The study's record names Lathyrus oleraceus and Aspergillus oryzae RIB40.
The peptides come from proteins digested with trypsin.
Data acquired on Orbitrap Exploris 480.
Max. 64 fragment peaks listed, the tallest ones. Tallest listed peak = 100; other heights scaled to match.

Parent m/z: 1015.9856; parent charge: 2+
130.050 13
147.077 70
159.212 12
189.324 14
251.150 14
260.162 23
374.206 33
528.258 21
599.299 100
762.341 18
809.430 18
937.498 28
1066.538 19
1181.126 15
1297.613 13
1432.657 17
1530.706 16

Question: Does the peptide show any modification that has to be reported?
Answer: Yes. What should be reported: carbamidomethylation on C14.

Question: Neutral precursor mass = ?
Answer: From (m/z − 1.00728) × 2 we get 2029.957 Da.

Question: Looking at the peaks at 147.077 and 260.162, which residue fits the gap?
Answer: Spacing 113.085 -> leucine or isoleucine (L/I), residue mass 113.084.

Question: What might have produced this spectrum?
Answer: HINYAPLQEGSSTC[+57.0215]VGGIQ (secure, 99%)

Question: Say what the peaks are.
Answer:
599.299,b5
147.077,y1
374.206,y4
937.498,b8
260.162,y2
528.258,b4
1066.538,b9
809.430,b7
1432.657,y14
251.150,b2
1297.613,b12
130.050,y1-NH3

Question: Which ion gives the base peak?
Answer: m/z 599.299 is identified as b5, representing the first 5 residues (HINYA), charge 1+.

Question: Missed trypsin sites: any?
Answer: Count: 0.